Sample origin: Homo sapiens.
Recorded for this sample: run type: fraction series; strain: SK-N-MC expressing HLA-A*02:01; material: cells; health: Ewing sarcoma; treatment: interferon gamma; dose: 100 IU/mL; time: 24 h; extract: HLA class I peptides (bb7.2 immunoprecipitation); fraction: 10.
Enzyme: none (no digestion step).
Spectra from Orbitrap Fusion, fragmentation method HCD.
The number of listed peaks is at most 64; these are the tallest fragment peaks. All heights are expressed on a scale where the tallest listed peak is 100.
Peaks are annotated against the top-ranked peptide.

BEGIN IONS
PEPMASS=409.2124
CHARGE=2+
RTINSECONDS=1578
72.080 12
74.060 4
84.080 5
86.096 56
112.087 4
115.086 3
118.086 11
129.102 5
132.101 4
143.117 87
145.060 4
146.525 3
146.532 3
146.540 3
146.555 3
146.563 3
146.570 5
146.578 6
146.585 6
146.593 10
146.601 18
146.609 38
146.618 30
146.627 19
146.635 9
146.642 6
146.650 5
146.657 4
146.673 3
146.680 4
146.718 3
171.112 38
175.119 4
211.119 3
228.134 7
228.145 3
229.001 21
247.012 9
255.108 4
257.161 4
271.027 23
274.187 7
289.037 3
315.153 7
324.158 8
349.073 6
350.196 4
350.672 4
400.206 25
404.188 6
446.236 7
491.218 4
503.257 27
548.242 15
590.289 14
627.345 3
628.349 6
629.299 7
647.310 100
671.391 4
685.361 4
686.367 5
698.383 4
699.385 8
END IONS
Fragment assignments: y1 +V = 118.086, y2 +R = 274.187, y4 +GD = 446.236, y5 +G = 503.257, y6 +S = 590.289, y7 +G = 647.310, y7++ = 324.158, b2 +GL = 171.112, b3 +G = 228.134, b8++ = 350.672, y2-NH3 = 257.161, y7-H2O = 629.299, y7-H2O++ = 315.153, a2 = 143.117, p-H2O++ = 400.206, int(GS) = 145.060, immonium V = 72.080, immonium L/I = 86.096, immonium R-NH3 = 112.087
ID: GLGSGGDRV
Chance of being right: 99%
Other candidates: nothing close
Mass error: +1.5 ppm | Protein: Dystrophia myotonica WD repeat-containing protein (DMWD, Q09019) | Location: 118-126 | Precursor neutral mass: 816.410 Da | Order not shown by the fragments: G1-L2, G6-D7